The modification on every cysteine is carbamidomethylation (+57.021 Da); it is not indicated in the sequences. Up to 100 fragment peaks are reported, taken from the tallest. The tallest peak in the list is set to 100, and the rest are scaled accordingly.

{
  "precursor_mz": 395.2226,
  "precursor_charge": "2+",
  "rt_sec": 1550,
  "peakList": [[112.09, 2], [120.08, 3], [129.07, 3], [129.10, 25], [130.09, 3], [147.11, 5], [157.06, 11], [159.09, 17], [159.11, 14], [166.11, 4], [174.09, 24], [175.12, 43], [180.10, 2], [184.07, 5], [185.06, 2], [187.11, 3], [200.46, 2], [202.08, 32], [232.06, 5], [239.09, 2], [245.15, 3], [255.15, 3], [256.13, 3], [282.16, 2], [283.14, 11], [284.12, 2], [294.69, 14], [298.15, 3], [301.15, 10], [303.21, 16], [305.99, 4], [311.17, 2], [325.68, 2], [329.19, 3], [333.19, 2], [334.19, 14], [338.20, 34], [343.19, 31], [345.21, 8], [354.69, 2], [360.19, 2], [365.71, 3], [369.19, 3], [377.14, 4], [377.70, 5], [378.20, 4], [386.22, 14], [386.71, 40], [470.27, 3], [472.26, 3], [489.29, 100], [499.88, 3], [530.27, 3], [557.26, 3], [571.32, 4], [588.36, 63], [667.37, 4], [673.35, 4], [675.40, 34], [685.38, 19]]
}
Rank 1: NSVWKR
Probability: 0.98
Modifications: none | Elemental formula: C35H56N12O9 | Source protein: GTP-binding protein Rit1 (RIT1, Q92963) | Residues: 201-206 | Protein's organism: Homo sapiens
Interpreted peaks: 112.09 (imm R-NH3) | 159.09 (imm W) | 159.11 (internal-SV-CO) | 174.09 (a2) | 175.12 (y1) | 184.07 (b2-H2O) | 185.06 (b2-NH3) | 187.11 (internal-SV) | 202.08 (b2) | 283.14 (b3-H2O) | 284.12 (b3-NH3) | 294.69 (y4^2) | 301.15 (b3) | 303.21 (y2) | 329.19 (y5-H2O^2) | 338.20 (y5^2) | 386.22 (parent-H2O^2) | 386.71 (parent-NH3^2) | 472.26 (y3-NH3) | 489.29 (y3) | 588.36 (y4) | 675.40 (y5)

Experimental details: Source species: Homo sapiens. Cleavage enzyme: trypsin. Precursor fragmentation: HCD.